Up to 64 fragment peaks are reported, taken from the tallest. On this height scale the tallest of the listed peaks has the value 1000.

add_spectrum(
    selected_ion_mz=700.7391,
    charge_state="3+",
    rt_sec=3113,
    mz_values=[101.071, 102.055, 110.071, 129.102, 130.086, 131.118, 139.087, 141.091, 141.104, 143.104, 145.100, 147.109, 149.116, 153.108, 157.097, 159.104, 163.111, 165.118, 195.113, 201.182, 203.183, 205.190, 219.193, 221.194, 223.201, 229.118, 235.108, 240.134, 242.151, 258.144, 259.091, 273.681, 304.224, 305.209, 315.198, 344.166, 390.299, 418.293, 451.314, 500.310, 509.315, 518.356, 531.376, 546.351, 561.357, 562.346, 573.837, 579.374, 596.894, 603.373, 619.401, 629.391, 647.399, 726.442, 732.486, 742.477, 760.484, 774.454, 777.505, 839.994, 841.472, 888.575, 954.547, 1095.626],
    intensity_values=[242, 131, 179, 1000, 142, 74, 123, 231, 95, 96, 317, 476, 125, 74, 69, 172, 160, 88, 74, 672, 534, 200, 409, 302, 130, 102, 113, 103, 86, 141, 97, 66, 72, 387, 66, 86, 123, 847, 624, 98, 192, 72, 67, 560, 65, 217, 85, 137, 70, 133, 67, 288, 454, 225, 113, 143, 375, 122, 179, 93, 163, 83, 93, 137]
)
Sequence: LQTLK[iTRAQ8plex]EELDFQK[iTRAQ8plex]
Confidence in the match: 0.99
Mods: an iTRAQ 8-plex tag on K5 and an iTRAQ 8-plex tag on K12 | Elemental formula: C81[13C]14H158N22[15N]2O28 | Bonds covered: 8 of 11 | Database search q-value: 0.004
Interpreted peaks:
  451.31 y_1+
  305.21 cleaved tag
  101.07 immonium Q
  726.44 y_3+
  562.35 y_2-NH3+
  509.32 b_6++
  841.47 y_4+
  579.37 y_2+
  102.06 immonium E
  500.31 b_6-H2O++
  954.55 y_5+
  242.15 b_2+
  573.84 b_7++
  888.58 b_5+
  315.20 a_3+

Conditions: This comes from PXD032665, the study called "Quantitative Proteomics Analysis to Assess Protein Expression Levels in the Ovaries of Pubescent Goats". Biological source: Capra hircus. Conditions of this sample: strain: Anhui white goat; material: ovary; itraq mix: prepubertal and pubertal ovaries. Digest: trypsin. Which instrument? Q Exactive HF.